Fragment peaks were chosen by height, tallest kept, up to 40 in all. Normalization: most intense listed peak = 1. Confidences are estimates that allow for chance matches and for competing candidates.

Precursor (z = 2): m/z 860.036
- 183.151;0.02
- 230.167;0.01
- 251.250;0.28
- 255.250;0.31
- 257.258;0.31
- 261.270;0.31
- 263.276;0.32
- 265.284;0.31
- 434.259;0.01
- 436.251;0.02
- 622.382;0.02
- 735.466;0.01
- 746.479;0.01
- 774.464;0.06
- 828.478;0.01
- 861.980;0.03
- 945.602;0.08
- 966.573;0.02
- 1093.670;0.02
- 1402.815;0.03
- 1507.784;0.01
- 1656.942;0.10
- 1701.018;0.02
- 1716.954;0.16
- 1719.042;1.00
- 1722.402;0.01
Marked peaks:
- b1, 434.259
- y3, 622.382
- y4, 735.466
- b5, 774.464
- y6, 945.602
Possible identities:
#1 [TMTpro]-ELGGIPIIGNK[TMTpro]: 90%
Intensity explained: 5%
Backbone bonds with an ion: 4 of 10
Precursor neutral mass: 1718.057 Da
Residues the ladder does not order: L2-I5, P6-I7, G9-K11

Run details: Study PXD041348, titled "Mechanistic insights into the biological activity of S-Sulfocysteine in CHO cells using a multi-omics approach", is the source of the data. Taxonomy: Cricetulus griseus. Conditions of this sample: run type: fraction series; strain: CHO-K1 GS; material: cells; extract: tryptic peptides, high pH reversed-phase fraction; fraction: fraction 4. Enzymatic digestion was performed using trypsin. The spectra were recorded on timsTOF Pro.